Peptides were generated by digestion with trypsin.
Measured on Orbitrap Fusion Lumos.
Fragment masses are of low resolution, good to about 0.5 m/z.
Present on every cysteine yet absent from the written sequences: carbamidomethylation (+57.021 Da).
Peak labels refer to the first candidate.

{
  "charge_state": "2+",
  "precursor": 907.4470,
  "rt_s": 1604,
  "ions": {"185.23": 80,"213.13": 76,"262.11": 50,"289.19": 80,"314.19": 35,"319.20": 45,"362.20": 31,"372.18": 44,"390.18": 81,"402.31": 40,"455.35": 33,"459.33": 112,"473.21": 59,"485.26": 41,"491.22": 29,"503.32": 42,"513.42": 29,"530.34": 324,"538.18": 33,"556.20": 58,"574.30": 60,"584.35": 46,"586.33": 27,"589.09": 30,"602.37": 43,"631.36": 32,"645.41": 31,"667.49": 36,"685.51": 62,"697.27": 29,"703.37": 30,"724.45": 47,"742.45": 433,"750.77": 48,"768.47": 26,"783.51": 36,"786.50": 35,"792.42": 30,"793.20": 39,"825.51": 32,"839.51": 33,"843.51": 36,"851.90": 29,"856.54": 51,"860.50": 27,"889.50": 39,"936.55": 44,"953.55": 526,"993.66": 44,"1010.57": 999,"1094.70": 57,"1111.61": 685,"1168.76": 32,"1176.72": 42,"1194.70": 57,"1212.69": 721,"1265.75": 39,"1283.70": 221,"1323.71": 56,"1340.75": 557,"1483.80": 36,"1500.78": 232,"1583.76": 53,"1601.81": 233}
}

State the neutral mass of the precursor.
1812.879 Da [(m/z − 1.00728) × 2].

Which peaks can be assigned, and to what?
m/z 289.19: y2
m/z 402.31: y3
m/z 459.33: y4
m/z 530.34: y5
m/z 645.41: y6
m/z 742.45: y7
m/z 856.54: y8
m/z 953.55: y9
m/z 1010.57: y10
m/z 1111.61: y11
m/z 1212.69: y12
m/z 1283.70: y13
m/z 1340.75: y14
m/z 1500.78: y15
m/z 1601.81: y16
m/z 213.13: b2
m/z 314.19: b3
m/z 602.37: b6
m/z 703.37: b7
m/z 724.45: y7-18
m/z 839.51: y8-17
m/z 936.55: y9-17
m/z 1194.70: y12-18
m/z 1265.75: y13-18
m/z 1323.71: y14-17
m/z 1483.80: y15-17
m/z 1583.76: y16-18
m/z 584.35: b6-18
m/z 685.51: b7-18
m/z 786.50: b8-18
m/z 843.51: b9-18
m/z 185.23: a2
m/z 503.32: a5
m/z 574.30: a6

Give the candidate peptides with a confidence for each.
- LVTCGATTGPNPDAGLNR (prob. 0.99)

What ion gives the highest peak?
It is y10 at m/z 1010.57: the last 10 residues (GPNPDAGLNR), charge 1+.

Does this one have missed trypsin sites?
Zero missed sites.

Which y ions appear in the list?
y2, y3, y4, y5, y6, y7, y8, y9, y10, y11, y12, y13, y14, y15 and y16.